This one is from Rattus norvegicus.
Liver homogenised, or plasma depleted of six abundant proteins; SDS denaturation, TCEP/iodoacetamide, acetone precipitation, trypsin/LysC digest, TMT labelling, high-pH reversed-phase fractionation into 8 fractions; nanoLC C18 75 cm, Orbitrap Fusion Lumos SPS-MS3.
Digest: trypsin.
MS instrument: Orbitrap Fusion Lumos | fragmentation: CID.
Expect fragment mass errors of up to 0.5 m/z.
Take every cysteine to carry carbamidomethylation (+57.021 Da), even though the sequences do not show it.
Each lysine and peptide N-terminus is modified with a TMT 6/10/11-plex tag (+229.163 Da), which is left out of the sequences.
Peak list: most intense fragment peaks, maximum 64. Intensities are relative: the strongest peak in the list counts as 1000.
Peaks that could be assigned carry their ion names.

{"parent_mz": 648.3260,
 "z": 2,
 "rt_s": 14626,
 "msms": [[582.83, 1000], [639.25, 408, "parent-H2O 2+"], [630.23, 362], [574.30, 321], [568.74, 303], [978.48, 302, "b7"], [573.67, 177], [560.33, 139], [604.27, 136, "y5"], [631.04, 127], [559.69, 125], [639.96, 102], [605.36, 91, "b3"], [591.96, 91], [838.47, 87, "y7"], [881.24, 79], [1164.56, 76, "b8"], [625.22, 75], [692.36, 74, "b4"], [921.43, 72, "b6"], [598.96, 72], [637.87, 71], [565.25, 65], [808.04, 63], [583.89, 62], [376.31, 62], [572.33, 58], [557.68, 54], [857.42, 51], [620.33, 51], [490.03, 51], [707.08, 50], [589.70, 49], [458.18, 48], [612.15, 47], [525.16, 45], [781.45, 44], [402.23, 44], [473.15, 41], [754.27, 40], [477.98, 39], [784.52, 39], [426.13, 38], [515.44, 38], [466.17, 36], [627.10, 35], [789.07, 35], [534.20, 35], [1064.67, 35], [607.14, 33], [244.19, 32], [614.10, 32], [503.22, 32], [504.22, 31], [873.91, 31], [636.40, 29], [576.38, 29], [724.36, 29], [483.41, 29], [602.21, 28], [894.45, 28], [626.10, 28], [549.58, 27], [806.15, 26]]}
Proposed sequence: LDFSNN[+0.9840]GWL
Confidence: 0.95
Mods: deamidation on N6
Formula: C57[13C]4H87N12[15N]O18
Backbone bonds with an ion: 6 of 8
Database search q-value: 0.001
From protein: 4-hydroxy-2-oxoglutarate aldolase, mitochondrial (Hoga1, A6JHA2)
Location: 313-321
Precursor neutral mass: 1294.637 Da
Order not fixed by the main ion series: L1-D2, N5-N6